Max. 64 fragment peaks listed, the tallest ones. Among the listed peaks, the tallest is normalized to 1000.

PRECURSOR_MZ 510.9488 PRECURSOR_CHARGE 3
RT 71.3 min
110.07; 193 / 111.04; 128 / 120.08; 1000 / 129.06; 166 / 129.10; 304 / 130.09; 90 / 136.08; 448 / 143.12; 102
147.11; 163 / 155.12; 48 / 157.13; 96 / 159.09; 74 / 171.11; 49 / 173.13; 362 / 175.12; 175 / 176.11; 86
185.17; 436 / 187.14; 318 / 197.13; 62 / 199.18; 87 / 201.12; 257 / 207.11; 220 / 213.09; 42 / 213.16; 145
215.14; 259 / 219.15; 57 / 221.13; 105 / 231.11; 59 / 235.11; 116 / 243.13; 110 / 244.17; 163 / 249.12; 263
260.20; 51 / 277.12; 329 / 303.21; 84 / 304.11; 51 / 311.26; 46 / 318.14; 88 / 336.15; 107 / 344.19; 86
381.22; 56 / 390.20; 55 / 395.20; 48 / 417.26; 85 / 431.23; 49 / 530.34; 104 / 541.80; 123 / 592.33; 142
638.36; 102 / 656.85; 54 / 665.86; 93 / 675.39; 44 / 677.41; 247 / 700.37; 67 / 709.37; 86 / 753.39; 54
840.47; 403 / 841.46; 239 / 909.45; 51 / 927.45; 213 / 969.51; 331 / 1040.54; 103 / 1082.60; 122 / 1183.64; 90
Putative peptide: LSFTLEYFLNKR
Match confidence: confident
Competing matches: none close
Elemental formula: C73H111N17O19
Theoretical neutral mass: 1529.8242 Da
Mass error: +0.2 ppm
Explained intensity: 60%
Backbone bonds with an ion: 11 of 11
Protein: TonB-linked outer membrane protein, SusC/RagA family (SAMN05192540_1382, A0A1H4LQY5)
Protein positions: 771-782
Observed mass: 1529.825 Da
Residues whose order the peaks leave open: none
Assignments: 120.08 immonium F | 136.08 immonium Y | 173.13 a2 | 175.12 y1 | 187.14 internal TL-CO | 197.13 internal TL-H2O | 201.12 b2 | 207.11 internal SF-CO | 215.14 internal TL | 221.13 internal FT-CO | 231.11 internal FT-H2O | 235.11 internal SF | 243.13 internal LE | 249.12 internal FT | 303.21 y2 | 318.14 internal SFT-H2O | 336.15 internal SFT | 417.26 y3 | 431.23 b4-H2O | 530.34 y4 | 541.80 y8 2+ | 592.33 y9 2+ | 665.86 y10 2+ | 677.41 y5 | 700.37 y11-H2O 2+ | 709.37 y11 2+ | 840.47 y6 | 969.51 y7 | 1082.60 y8 | 1183.64 y9

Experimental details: Taxon: Maribacter sp. MAR_2009_72. Sample details: strain: MAR_2009_72 (DSM 29384); material: cells; medium: HaHa_100V with 0.3 g/L casamino acids; treatment: galactose; dose: 2 g/L; time: harvest at OD600 0.25. The peptides come from proteins digested with trypsin. The fragmentation method was HCD, and the measurements were made on Q Exactive HF.